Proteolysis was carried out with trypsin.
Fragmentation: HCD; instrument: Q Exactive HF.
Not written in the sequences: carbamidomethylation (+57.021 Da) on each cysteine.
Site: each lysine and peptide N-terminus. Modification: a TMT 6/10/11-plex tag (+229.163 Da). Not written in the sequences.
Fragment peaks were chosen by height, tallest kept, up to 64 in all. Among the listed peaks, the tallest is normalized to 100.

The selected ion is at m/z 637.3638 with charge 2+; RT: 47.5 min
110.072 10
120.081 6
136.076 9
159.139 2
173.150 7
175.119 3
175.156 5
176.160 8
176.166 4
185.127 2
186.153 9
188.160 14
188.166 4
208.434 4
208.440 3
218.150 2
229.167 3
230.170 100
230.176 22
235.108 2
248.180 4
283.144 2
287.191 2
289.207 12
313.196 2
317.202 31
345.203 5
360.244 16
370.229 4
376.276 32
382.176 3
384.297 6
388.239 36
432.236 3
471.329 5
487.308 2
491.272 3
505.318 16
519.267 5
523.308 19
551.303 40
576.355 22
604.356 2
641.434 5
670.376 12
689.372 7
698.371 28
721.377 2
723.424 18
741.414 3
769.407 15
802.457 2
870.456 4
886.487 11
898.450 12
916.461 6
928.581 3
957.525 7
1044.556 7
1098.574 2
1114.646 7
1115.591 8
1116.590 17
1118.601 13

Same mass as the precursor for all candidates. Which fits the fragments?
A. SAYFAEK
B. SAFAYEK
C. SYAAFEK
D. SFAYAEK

Option A. Looking at matched b and y ions, we get 12 for A, 8 for B, 8 for C and 8 for D.

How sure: near certain
Fragment annotation:
Imm-F: 120.081
Imm-Y: 136.076
cleaved tag: 230.170
int(AY): 235.108
a1: 289.207
b1: 317.202
a2: 360.244
b2-H2O: 370.229
y1: 376.276
int(AYF): 382.176
b2: 388.239
y2-H2O: 487.308
y2: 505.318
a3: 523.308
b3: 551.303
y3: 576.355
a4: 670.376
b4: 698.371
y4: 723.424
a5: 741.414
b5: 769.407
a6: 870.456
y5: 886.487
b6: 898.450
y6: 957.525